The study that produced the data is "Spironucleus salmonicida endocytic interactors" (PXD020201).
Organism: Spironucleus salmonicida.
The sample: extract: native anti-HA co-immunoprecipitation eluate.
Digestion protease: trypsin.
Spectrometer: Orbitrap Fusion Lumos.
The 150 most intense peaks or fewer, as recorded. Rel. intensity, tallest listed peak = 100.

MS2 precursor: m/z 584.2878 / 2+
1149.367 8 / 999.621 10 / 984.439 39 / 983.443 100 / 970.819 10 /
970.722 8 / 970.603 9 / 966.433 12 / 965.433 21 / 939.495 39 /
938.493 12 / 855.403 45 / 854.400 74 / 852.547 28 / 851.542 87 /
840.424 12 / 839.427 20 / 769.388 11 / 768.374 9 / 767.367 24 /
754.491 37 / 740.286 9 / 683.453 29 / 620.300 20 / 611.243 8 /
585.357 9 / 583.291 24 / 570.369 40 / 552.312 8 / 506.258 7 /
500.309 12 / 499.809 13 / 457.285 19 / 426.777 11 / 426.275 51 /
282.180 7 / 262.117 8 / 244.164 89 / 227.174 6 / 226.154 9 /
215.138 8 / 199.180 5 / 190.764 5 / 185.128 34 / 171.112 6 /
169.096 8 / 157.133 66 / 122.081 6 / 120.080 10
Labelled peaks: 244.164: y2+ +PK, 506.258: y4+ +FD, 620.300: y5+ +N, 767.367: y6+ +F, 854.400: y7+ +S, 983.443: y8+ +E, 185.128: b2+ +AL, 226.154: y2-H2O+, 965.433: y8-H2O+, 157.133: a2+, 262.117: internal-FN, 120.080: F immonium, 768.374: y6+ iso1, 855.403: y7+ iso1, 966.433: y8-H2O+ iso1, 984.439: y8+ iso1
Likeliest peptide: ALESFNFDPK (almost certain, 99%)
Modified residues: none
Theoretical neutral mass: 1166.5608 Da
Intensity explained: 50%
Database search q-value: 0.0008
From protein: Phosphoglucomutase (SS50377_10853, V6M686)
Protein positions: 260-269
Species: Spironucleus salmonicida
Probably mixed in: AVFPAIIGRPK (2+, m/z 584.86): 171.112: b2+, 457.285: y4+, 570.369: y5+, 683.453: y6+, 754.491: y7+, 851.542: y8+